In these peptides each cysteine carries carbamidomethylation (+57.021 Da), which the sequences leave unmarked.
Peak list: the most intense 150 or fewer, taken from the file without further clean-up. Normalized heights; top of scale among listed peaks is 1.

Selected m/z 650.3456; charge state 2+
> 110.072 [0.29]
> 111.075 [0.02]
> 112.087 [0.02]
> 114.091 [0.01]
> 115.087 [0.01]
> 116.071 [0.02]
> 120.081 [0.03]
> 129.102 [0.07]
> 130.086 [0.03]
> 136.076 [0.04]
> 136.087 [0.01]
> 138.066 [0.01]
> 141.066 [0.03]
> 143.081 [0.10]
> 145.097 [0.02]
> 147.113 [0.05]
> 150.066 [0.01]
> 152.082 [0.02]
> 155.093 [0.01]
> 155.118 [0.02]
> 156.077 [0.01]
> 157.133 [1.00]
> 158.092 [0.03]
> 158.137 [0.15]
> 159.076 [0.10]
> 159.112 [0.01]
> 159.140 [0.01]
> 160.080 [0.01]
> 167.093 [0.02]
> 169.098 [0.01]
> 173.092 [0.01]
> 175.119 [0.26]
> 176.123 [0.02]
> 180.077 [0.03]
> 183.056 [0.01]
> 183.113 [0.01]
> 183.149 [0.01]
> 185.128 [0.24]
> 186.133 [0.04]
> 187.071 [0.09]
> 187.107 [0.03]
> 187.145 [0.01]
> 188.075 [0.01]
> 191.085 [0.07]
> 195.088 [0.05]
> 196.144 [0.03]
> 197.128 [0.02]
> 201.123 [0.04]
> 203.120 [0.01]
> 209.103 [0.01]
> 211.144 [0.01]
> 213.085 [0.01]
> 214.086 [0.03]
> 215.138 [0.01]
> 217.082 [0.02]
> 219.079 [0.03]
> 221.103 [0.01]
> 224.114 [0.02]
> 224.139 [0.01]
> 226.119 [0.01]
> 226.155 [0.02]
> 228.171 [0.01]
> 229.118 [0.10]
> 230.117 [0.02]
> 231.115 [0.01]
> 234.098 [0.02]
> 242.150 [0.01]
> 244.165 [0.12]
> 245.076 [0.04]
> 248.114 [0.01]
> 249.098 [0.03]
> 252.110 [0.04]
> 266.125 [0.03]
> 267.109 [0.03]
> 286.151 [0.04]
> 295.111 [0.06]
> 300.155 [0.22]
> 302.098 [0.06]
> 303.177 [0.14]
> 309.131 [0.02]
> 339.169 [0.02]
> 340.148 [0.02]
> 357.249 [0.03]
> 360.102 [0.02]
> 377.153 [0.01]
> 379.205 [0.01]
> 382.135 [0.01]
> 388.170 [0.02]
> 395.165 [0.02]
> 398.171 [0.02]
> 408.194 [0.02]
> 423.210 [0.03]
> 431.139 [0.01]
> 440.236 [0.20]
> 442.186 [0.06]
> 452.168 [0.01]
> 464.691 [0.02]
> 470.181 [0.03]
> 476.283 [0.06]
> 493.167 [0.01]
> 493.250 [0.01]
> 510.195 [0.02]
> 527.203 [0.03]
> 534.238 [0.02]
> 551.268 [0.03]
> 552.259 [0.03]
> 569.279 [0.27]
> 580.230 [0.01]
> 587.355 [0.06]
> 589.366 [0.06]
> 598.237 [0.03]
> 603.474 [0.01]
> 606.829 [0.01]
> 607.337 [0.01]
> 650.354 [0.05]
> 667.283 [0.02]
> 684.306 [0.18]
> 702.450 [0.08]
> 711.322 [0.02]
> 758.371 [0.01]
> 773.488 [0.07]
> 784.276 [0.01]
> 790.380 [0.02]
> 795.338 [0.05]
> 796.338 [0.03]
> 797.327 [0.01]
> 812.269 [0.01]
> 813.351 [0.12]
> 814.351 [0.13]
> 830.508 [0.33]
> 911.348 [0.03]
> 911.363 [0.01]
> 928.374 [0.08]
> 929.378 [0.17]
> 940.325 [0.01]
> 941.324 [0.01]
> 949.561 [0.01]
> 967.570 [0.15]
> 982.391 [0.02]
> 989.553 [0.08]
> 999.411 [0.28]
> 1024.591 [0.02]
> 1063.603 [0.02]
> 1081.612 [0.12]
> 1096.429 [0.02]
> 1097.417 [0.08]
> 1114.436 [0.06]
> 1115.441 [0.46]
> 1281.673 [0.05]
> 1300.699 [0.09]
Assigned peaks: 175.12 is y(1), 476.28 is y(4), 589.37 is y(5), 702.45 is y(6), 773.49 is y(7), 830.51 is y(8), 967.57 is y(9), 1024.59 is y(10), 1081.61 is y(11), 606.83 is y(12)++, 219.08 is b(2), 470.18 is b(5), 527.20 is b(6), 598.24 is b(7), 711.32 is b(8), 158.09 is y(1)-NH3, 949.56 is y(9)-H2O, 1063.60 is y(11)-H2O, 452.17 is b(5)-H2O, 580.23 is b(7)-H2O, 191.09 is a(2), 442.19 is a(5), 242.15 is GAL internal, 252.11 is GGH internal, 266.13 is HGA internal, 309.13 is GGHG internal, 110.07 is immonium H, 112.09 is immonium R-NH3, 111.08 is immonium H isotope, 176.12 is y(1) isotope
Top hit: SMGGHGALISTLR (confident, 99%)
Modified residues: none; Formula: C54H94N18O17S; Theoretical neutral mass: 1298.6765 Da; Precursor mass error: +0.1 ppm; Precursor neutral mass: 1298.677 Da; Termini: one end was not made by the enzyme; Stretches of unproven order: S10-L12

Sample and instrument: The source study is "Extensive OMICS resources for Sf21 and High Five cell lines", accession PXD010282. Organisms in this study: Spodoptera frugiperda and Trichoplusia ni. Sample conditions: strain: Sf21; material: cells; extract: tryptic peptides, high pH reversed-phase prefractionated; method: MaxQuant Andromeda peak list, HCD FTMS. The digesting enzyme was trypsin. Fragments with a clear isotope pattern were recalculated as singly charged ions.